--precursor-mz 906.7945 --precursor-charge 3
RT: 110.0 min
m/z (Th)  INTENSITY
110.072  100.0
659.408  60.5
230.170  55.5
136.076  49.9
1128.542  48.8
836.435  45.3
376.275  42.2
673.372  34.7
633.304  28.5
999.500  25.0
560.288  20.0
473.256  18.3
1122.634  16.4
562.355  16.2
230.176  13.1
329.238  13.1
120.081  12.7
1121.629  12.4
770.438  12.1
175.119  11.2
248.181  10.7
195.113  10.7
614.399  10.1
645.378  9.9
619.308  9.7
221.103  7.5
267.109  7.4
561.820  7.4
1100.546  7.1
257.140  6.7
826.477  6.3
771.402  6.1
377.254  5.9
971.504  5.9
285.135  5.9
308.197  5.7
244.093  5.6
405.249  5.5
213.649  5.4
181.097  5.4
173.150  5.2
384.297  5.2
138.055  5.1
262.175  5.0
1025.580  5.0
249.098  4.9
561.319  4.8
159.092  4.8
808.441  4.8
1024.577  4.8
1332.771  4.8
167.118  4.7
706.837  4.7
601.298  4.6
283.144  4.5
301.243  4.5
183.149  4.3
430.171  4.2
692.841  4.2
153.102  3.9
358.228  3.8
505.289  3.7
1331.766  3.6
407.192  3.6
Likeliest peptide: [TMT6plex]-QDSIYYEHFYNELQPWK[TMT6plex] (near certain)
Error: +3.1 ppm | Backbone bonds with an ion: 12 of 16 | Protein's organism: Homo sapiens | Observed mass: 2717.362 Da
Assignments: 110.072 H immonium, 659.408 y3, 230.170 cleaved tag, 136.076 Y immonium, 1128.542 b7, 836.435 b5, 376.275 y1, 673.372 b4, 633.304 b8++, 999.500 b6, 560.288 b3, 473.256 b2, 562.355 y2, 120.081 F immonium, 770.438 y4-NH3, 645.378 a4, 267.109 internal EH, 1100.546 a7, 257.140 internal HF-CO, 971.504 a6, 285.135 internal HF, 244.093 internal NE, 249.098 internal EH-H2O, 159.092 W immonium, 808.441 a5, 706.837 b9++, 430.171 internal YEH, 358.228 b1

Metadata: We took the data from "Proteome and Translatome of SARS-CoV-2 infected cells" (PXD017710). Organism of origin: Homo sapiens. Sample details: run type: fraction series; material: cells; fraction: 5. Proteolysis was carried out with trypsin. For these measurements the instrument was Q Exactive HF and fragmentation was done by HCD.